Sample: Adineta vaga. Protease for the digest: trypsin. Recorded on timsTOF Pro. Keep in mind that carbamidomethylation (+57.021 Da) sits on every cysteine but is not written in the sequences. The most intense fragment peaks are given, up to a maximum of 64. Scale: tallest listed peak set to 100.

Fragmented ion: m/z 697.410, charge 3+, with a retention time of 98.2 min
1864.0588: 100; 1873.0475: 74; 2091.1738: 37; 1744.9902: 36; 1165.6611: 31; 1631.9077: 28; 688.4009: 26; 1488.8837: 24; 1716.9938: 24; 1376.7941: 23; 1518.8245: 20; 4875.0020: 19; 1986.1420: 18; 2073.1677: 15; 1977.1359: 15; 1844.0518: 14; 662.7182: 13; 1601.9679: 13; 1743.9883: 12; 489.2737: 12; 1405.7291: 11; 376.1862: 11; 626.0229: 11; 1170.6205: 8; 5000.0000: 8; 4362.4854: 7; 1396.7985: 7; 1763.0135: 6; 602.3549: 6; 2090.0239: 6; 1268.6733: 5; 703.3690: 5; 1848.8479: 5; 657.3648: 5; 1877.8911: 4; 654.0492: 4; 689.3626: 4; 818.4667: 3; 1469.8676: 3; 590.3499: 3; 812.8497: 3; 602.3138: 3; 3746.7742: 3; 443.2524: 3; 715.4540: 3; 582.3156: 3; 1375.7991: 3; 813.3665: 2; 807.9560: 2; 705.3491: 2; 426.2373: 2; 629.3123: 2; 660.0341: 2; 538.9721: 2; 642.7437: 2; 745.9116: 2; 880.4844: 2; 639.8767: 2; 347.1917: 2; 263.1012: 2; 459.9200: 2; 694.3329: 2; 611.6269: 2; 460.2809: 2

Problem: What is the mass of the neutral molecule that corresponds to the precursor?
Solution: Applying (m/z − 1.00728) × 3 yields 2089.208 Da.

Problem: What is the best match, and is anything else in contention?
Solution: ILFDLLPLPHLVEQLTTK 0.99

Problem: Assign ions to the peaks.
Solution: 376.1862: LFD internal, 489.2737: b(4), 590.3499: y(5), 602.3549: b(5), 639.8767: y(11)^2, 688.4009: y(12)^2, 818.4667: y(7), 1165.6611: y(10), 1375.7991: y(12), 1488.8837: y(13), 1601.9679: y(14), 1716.9938: y(15), 1864.0588: y(16), 1977.1359: y(17)

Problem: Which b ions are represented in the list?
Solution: b4 and b5.